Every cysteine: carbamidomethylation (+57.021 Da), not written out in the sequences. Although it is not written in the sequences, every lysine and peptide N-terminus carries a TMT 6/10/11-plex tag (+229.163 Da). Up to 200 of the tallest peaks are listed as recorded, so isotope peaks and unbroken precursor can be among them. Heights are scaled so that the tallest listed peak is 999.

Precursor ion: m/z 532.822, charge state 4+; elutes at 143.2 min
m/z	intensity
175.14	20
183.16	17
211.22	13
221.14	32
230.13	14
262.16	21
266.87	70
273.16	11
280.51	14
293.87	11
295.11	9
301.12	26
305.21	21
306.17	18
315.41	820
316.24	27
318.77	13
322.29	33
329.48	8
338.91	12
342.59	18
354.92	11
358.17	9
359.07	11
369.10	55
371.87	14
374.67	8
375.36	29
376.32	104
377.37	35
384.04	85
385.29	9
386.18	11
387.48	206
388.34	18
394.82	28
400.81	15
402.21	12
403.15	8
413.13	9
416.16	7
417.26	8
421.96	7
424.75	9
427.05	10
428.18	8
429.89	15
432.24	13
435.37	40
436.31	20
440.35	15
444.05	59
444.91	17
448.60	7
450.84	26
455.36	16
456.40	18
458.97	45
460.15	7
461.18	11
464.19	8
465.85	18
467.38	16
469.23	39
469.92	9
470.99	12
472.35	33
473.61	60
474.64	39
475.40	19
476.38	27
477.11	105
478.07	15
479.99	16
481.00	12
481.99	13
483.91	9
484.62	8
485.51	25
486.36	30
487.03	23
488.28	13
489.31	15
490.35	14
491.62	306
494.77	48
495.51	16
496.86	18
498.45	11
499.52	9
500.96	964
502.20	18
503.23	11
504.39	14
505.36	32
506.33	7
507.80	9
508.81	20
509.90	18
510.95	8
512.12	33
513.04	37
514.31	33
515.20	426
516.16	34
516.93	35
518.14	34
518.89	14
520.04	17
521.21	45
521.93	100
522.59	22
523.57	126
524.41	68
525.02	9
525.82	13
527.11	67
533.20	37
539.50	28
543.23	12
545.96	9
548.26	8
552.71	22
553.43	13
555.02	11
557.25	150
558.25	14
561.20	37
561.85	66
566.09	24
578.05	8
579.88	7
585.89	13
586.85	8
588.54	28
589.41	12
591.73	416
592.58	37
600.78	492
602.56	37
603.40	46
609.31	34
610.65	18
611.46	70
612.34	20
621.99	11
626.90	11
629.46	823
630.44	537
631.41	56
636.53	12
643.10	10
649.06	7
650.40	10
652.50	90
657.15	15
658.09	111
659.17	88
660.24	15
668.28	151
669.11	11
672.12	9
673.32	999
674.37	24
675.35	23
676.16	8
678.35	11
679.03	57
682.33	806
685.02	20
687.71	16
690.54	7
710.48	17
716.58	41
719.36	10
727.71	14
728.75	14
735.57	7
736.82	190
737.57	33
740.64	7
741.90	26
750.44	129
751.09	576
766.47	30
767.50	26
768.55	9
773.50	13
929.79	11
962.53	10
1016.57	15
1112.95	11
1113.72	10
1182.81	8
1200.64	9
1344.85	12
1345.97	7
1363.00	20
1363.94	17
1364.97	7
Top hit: KADLILSYHPPIFR
How sure: 0.99
Modifications: only the fixed ones; Calculated mass: 2127.2610 Da; Bonds covered: 7 of 13; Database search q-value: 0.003; Protein match: NIF3-like protein 1 (NIF3L1, Q9GZT8); Position in protein: 85-98; Neutral mass: 2127.259 Da; Residues the ladder does not order: K1-D3, L4-S7
Ion assignments: y1+ = 175.14 | y2+ = 322.29 | y3+ = 435.37 | y5+ = 629.46 | y5++ = 315.41 | y6+ = 766.47 | y6++ = 384.04 | b3++ = 387.48 | b7++ = 600.78 | b8++ = 682.33 | b9++ = 750.44 | b13+++ = 652.50 | y4-H2O+ = 514.31 | b6++ or y9-NH3++ = 557.25

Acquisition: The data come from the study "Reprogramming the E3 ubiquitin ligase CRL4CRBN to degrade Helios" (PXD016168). Species of origin: Homo sapiens. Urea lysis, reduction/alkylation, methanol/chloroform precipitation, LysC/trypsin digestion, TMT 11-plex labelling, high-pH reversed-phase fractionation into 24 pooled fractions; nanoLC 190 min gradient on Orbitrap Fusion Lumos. Sample conditions: run type: fraction series; strain: Jurkat; material: cells; health: T-cell acute lymphoblastic leukemia cell line; time: 4 hours; tmt channels: vehicle (DMSO) x3, ALV1 1 µM, ALV2 1 µM; fraction: 16. Cleavage enzyme: trypsin. Note that the data were acquired on Orbitrap Fusion Lumos with CID fragmentation. Fragment m/z values are accurate only to about 0.5.